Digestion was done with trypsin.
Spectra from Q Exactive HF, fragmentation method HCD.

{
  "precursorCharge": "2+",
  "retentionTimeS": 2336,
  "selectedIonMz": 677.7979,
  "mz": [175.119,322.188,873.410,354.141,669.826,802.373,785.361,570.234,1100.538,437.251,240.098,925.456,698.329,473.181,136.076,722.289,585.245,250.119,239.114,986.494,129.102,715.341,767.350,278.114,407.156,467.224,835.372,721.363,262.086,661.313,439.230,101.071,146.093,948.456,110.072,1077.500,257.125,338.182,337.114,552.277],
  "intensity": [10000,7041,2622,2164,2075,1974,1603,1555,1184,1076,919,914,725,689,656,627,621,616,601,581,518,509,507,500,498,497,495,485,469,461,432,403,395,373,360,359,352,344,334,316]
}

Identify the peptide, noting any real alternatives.
NM(ox)SVHLSPC(triox)FR - 90%

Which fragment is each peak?
110.072 is imm H; 175.119 is y1; 262.086 is b2; 322.188 is y2; 338.182 is HLS internal; 437.251 is SVHL internal; 473.181 is y3; 570.234 is y4; 585.245 is b5; 698.329 is b6; 721.363 is b7-CH4SO; 767.350 is b7-H2O; 785.361 is b7